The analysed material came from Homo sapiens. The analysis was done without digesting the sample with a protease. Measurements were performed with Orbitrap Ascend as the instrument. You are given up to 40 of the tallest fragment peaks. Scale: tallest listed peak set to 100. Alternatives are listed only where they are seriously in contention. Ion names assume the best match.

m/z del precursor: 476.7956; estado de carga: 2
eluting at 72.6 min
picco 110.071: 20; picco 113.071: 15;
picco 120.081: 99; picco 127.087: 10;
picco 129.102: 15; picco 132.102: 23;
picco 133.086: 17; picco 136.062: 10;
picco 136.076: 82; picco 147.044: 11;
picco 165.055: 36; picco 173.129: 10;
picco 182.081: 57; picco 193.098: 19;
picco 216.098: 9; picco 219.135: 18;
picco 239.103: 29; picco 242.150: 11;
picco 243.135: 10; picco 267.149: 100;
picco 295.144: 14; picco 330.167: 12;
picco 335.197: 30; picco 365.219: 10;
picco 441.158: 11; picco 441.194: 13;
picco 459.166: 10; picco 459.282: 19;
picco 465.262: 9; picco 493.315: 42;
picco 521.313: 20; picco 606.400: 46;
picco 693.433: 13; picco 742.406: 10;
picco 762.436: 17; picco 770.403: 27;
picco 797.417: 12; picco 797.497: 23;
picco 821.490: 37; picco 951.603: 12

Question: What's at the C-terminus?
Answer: That is leucine or isoleucine (L/I).

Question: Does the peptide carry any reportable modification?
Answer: No, none.

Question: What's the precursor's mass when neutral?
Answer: A neutral mass of 951.577 Da follows from (m/z − 1.00728) × 2.

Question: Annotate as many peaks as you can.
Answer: 132.102 -> y1; 493.315 -> b5; 606.400 -> b6; 693.433 -> b7; 821.490 -> b8; 242.150 -> y2-18; 243.135 -> y2-17; 330.167 -> y3-17

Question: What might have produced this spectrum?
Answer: KPPAVLSQL, probability 99%

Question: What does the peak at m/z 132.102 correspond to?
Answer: Identity of m/z 132.102: y1 - the last residue (L), charge 1+.

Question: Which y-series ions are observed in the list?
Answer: y1.